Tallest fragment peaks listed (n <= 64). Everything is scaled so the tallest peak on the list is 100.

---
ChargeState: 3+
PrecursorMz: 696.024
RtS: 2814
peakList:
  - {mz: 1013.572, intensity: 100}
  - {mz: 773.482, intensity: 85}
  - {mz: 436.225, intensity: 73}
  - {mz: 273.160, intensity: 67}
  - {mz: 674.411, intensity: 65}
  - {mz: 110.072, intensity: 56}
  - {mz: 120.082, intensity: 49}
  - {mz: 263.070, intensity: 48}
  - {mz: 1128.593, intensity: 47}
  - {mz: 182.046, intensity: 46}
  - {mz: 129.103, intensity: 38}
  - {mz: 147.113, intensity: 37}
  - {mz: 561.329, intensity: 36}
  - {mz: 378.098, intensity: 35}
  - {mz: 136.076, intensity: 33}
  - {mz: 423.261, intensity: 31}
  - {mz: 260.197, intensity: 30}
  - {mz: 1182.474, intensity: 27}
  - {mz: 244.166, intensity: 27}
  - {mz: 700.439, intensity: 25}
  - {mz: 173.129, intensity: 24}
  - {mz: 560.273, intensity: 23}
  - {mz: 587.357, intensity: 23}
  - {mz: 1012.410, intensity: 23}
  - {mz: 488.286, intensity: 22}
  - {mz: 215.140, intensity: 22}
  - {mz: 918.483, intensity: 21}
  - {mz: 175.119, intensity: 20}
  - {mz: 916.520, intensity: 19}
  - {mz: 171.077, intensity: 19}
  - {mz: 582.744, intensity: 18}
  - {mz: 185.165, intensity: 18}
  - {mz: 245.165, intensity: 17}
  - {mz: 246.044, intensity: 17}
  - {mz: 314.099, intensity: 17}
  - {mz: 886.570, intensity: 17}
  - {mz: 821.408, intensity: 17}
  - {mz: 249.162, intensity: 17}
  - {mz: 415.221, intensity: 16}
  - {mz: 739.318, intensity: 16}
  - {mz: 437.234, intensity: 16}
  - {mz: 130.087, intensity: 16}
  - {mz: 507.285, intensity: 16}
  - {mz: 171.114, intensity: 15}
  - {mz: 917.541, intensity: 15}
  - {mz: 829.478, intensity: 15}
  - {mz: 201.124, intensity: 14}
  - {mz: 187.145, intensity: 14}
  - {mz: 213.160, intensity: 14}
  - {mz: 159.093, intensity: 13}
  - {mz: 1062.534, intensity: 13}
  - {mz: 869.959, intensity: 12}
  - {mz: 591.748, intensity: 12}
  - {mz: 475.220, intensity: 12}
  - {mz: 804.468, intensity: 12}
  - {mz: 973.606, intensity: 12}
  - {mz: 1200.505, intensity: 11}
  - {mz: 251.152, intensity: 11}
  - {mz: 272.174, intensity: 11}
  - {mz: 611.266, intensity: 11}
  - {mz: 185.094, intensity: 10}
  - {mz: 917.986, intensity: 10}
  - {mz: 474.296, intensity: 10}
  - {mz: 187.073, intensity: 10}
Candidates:
- DNPHFQSGETSIVISDVLK, probability 99%
Mods: none; Molecular formula: C91H144N24O32; Share of listed intensity explained: 34%; Bonds covered: 11 of 18; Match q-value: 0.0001; Species: Homo sapiens
Explained peaks: y1 147.113 | y2 260.197 | y4 474.296 | y5 561.329 | y6 674.411 | y7 773.482 | y8 886.570 | y9 973.606 | b5 611.266 | b6 739.318 | b9 1012.410 | b11 1200.505 | y1-H2O 129.103 | y1-NH3 130.087 | b11-H2O 1182.474 | b11-H2O 2+ 591.748 | internal VISD 415.221 | immonium H 110.072 | immonium F 120.082
Apparently also in the isolation window: DM(+15.99)DPSELVEALR, charge 2, m/z 695.83; its peaks: y1 175.119 | b2 263.070 | b3 378.098 | y4 488.286 | y5 587.357 | y6 700.439 | y8 916.520 | y9 1013.572 | y10 1128.593

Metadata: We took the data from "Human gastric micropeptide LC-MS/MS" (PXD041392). Source organism: Homo sapiens. The digest was prepared with trypsin. Fragmentation was carried out by HCD, with Orbitrap Fusion Lumos as the instrument.